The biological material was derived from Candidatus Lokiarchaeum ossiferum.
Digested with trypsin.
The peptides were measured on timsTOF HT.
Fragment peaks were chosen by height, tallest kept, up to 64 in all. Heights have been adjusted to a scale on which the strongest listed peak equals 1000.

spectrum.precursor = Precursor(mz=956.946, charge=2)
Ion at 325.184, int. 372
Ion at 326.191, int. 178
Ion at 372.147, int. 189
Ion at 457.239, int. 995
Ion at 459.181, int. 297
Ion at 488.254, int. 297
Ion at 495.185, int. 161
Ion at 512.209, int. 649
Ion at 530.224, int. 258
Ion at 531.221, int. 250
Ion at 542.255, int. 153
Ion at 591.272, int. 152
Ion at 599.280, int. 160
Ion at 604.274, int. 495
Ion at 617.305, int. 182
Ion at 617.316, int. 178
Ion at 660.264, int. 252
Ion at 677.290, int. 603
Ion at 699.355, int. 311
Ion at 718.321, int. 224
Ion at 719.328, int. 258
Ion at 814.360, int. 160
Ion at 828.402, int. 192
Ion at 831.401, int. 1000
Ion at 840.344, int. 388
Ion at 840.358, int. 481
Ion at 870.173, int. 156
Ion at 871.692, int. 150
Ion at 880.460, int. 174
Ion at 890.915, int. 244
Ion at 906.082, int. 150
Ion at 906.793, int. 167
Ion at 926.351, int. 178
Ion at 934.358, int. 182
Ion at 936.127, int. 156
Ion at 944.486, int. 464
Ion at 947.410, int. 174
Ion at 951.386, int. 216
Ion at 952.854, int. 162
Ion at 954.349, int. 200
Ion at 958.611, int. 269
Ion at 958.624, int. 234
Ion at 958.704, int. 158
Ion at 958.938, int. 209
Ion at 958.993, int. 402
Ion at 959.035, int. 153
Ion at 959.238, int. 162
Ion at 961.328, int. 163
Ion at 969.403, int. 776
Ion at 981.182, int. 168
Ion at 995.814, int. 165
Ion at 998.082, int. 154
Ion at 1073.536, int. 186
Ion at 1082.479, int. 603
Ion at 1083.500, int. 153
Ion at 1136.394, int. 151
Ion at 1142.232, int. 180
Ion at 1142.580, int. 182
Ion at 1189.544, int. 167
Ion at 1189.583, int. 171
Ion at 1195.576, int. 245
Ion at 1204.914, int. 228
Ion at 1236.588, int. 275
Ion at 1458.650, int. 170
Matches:
* DQQSAFYEILNM[+15.9949]PNLN (confident, 99%)
Mods: oxidation on M12
Intensity explained: 49%
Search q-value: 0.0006
Source protein: Immunoglobulin G-binding protein A (spa, P38507)
Position in protein: 103-118
Measured neutral mass: 1911.877 Da
Cleavage: one end was not made by the enzyme
Stretches of unproven order: D1-Q3, P13-N16
Fragment matches:
Ion at 325.184, int. 372 (n/a)
Ion at 326.191, int. 178 (n/a)
Ion at 372.147, int. 189 (b3)
Ion at 457.239, int. 995 (y4)
Ion at 459.181, int. 297 (b4)
Ion at 488.254, int. 297 (int ILNM[+15.9949])
Ion at 495.185, int. 161 (n/a)
Ion at 512.209, int. 649 (b5-H2O)
Ion at 530.224, int. 258 (b5)
Ion at 531.221, int. 250 (n/a)
Ion at 542.255, int. 153 (n/a)
Ion at 591.272, int. 152 (n/a)
Ion at 599.280, int. 160 (n/a)
Ion at 604.274, int. 495 (y5)
Ion at 617.305, int. 182 (n/a)
Ion at 617.316, int. 178 (n/a)
Ion at 660.264, int. 252 (b6-NH3)
Ion at 677.290, int. 603 (b6)
Ion at 699.355, int. 311 (n/a)
Ion at 718.321, int. 224 (y6)
Ion at 719.328, int. 258 (n/a)
Ion at 814.360, int. 160 (n/a)
Ion at 828.402, int. 192 (n/a)
Ion at 831.401, int. 1000 (y7)
Ion at 840.344, int. 388 (n/a)
Ion at 840.358, int. 481 (b7)
Ion at 870.173, int. 156 (n/a)
Ion at 871.692, int. 150 (n/a)
Ion at 880.460, int. 174 (n/a)
Ion at 890.915, int. 244 (n/a)
Ion at 906.082, int. 150 (n/a)
Ion at 906.793, int. 167 (n/a)
Ion at 926.351, int. 178 (n/a)
Ion at 934.358, int. 182 (n/a)
Ion at 936.127, int. 156 (n/a)
Ion at 944.486, int. 464 (y8)
Ion at 947.410, int. 174 (n/a)
Ion at 951.386, int. 216 (b8-H2O)
Ion at 952.854, int. 162 (n/a)
Ion at 954.349, int. 200 (n/a)
Ion at 958.611, int. 269 (n/a)
Ion at 958.624, int. 234 (n/a)
Ion at 958.704, int. 158 (n/a)
Ion at 958.938, int. 209 (n/a)
Ion at 958.993, int. 402 (n/a)
Ion at 959.035, int. 153 (n/a)
Ion at 959.238, int. 162 (n/a)
Ion at 961.328, int. 163 (n/a)
Ion at 969.403, int. 776 (b8)
Ion at 981.182, int. 168 (n/a)
Ion at 995.814, int. 165 (n/a)
Ion at 998.082, int. 154 (n/a)
Ion at 1073.536, int. 186 (y9)
Ion at 1082.479, int. 603 (b9)
Ion at 1083.500, int. 153 (n/a)
Ion at 1136.394, int. 151 (n/a)
Ion at 1142.232, int. 180 (n/a)
Ion at 1142.580, int. 182 (n/a)
Ion at 1189.544, int. 167 (n/a)
Ion at 1189.583, int. 171 (n/a)
Ion at 1195.576, int. 245 (b10)
Ion at 1204.914, int. 228 (n/a)
Ion at 1236.588, int. 275 (y10)
Ion at 1458.650, int. 170 (n/a)